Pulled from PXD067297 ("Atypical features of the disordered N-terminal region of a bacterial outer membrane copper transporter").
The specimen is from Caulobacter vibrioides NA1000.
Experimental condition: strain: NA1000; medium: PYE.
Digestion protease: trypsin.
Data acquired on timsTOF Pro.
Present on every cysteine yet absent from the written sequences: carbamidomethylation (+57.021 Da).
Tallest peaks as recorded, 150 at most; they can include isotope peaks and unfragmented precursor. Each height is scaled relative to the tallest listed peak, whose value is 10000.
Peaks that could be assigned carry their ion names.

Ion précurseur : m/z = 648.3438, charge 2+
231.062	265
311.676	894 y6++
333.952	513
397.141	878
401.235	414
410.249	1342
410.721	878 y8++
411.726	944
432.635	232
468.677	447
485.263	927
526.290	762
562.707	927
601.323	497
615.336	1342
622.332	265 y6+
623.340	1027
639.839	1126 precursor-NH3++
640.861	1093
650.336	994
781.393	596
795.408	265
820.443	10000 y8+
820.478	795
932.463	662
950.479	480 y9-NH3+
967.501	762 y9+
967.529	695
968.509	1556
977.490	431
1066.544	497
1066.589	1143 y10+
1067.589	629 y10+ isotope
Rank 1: TQVFPTPAAHAR
ID confidence: 90%
Calculated monoisotopic mass: 1294.6782 Da
Explained intensity: 47%
Bonds covered: 4 of 11
Taxon: Caulobacter vibrioides
Residues the ladder does not order: T1-Q2, P5-T6, P7-R12